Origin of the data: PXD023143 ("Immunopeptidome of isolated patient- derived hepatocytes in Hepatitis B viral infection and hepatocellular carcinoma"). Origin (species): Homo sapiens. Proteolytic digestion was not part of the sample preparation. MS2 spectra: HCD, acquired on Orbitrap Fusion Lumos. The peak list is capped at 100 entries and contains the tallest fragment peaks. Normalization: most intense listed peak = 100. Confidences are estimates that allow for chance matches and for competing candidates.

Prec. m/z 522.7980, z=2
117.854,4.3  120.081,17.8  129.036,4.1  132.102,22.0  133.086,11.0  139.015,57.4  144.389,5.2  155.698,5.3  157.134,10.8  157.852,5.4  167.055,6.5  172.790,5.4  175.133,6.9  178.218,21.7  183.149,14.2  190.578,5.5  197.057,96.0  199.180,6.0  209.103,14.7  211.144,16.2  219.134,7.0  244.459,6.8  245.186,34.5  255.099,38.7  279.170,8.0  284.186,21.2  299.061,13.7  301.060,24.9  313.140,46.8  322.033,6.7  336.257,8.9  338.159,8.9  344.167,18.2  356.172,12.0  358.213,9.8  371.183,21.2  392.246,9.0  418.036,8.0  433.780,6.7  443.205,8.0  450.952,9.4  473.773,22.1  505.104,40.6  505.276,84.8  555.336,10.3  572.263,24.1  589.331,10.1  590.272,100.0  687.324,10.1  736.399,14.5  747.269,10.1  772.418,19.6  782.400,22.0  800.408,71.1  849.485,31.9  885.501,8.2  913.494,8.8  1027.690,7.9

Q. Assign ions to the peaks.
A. {"y1 +I": 132.102, "y2 +L": 245.186, "b2 +HA": 209.103, "b3 +F": 356.172, "b4 +S": 443.205, "b5 +F": 590.272, "b6 +P": 687.324, "b6²⁺": 344.167, "b7 +L": 800.408, "b8 +L": 913.494, "b3-H2O": 338.159, "b5-H2O": 572.263, "b7-H2O": 782.400, "a7": 772.418, "a8": 885.501, "internal FPL": 358.213, "imm. F": 120.081}

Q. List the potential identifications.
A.
* HAFSFPLLI [firm, 99%]